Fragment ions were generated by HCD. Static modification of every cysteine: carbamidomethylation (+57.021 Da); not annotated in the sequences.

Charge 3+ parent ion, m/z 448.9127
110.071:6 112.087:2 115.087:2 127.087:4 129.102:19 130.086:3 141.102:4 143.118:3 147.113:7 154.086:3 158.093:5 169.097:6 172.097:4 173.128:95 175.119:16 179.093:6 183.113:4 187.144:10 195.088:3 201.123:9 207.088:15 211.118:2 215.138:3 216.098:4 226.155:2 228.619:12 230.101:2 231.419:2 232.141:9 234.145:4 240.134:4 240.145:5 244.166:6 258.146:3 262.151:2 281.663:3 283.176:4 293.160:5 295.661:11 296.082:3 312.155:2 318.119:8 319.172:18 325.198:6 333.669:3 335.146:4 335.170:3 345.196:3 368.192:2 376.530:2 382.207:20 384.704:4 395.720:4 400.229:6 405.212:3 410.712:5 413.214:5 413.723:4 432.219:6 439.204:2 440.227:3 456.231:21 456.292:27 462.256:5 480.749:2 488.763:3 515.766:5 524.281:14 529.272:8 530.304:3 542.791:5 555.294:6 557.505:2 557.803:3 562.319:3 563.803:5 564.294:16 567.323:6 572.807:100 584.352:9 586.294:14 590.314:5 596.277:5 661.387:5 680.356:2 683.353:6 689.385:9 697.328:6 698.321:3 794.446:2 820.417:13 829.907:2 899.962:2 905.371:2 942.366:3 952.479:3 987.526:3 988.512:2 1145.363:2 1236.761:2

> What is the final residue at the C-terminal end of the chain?
That is arginine (R).

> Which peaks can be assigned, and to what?
110.07: H immonium
112.09: R-NH3 immonium
141.10: internal-PA-CO
158.09: y1-NH3
169.10: internal-PA
173.13: a2
175.12: y1
183.11: b2-H2O
195.09: internal-HG
201.12: b2
228.62: y4²⁺
262.15: y2
319.17: y3
325.20: internal-PAR
333.67: y6-NH3²⁺
382.21: y10³⁺
395.72: b7²⁺
410.71: y7²⁺
439.20: y4-NH3
456.23: y4
462.26: internal-PARH
488.76: y8²⁺
515.77: y9-NH3²⁺
524.28: y9²⁺
555.29: y5
563.80: y10-H2O²⁺
564.29: y10-NH3²⁺
572.81: y10²⁺
590.31: internal-PARHQ
683.35: y6
689.39: internal-PARHQV
820.42: y7

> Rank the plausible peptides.
SLPARHQVHGSR
Estimated probability: 99%
Could also be: -